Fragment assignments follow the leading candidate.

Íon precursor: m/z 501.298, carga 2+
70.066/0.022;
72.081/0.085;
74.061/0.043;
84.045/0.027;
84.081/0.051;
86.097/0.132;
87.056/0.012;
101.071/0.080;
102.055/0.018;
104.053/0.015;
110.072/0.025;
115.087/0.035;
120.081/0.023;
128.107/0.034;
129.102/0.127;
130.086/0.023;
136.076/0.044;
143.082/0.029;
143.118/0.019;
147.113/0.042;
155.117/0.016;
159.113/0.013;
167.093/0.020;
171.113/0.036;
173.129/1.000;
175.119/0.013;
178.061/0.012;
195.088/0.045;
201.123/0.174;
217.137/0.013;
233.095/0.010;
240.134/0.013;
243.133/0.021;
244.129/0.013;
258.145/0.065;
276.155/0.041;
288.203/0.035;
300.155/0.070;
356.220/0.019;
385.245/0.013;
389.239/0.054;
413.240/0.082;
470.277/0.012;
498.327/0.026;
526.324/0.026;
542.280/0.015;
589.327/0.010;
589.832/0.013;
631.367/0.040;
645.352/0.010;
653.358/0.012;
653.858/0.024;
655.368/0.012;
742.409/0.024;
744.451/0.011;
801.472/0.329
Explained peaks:
147.113: y1 +K
276.155: y2 +E
389.239: y3 +L
631.367: y5 +EL
744.451: y6 +L
801.472: y7 +G
201.123: b2 +TV
258.145: b3 +G
129.102: y1-18
130.086: y1-17
240.134: b3-18
74.061: a1
173.129: a2
143.118: int. GL-28
171.113: int. GL
243.133: int. LE
300.155: int. GLE
356.220: int. LEL
413.240: int. GLEL
72.081: imm V
84.045: imm E-18
84.081: imm K-17
86.097: imm L/I
102.055: imm E
Possible peptides:
  TVGLELLEK (secure, 99%)
PTMs: none | Elemental formula: C45H80N10O15 | Matched intensity: 78% | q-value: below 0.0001 | Protein's organism: Staphylococcus aureus | Neutral mass: 1000.581 Da | Order taken from the database: T1-V2, E5-L6

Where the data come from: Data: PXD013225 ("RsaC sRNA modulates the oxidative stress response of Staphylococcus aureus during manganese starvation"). Sample from Staphylococcus aureus. Experimental condition: material: cytoplasmic proteins; method: label-free nanoLC-MS/MS. Enzyme: trypsin.